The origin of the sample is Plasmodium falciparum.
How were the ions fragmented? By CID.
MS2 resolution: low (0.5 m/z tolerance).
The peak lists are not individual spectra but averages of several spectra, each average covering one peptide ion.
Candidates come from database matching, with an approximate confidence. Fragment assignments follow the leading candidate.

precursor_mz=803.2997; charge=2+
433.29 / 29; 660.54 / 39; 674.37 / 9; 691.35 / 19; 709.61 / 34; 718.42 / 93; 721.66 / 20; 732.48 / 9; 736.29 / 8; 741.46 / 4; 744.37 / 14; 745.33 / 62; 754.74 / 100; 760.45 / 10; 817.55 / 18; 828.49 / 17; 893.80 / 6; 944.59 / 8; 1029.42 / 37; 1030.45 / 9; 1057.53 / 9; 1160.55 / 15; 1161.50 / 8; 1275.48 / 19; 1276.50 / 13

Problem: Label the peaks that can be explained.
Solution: parent-H3PO4(2+) 754.74 | y11(2+) 718.42 | y8 1029.42 | y3 433.29 | b6 691.35 | y10 1275.48 | y7-H3PO4 817.55 | y6 828.49 | y9 1160.55 | y10 13C 1276.50 | b7-H2O 760.45 | b6-NH3 674.37 | y8 13C 1030.45 | y9 13C 1161.50

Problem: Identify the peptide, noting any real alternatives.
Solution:
1) AVC(+57.02)DMNSS(+79.97)DIEER | high
2) AVC(+57.02)DMNS(+79.97)SDIEER | very low
The fragments leave the site open.

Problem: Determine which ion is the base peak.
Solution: It is parent-H3PO4(2+) at m/z 754.74: the whole peptide after loss of phosphoric acid.

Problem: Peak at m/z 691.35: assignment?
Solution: That peak, m/z 691.35, is b6: the first 6 residues (AVCDMN), charge 1+.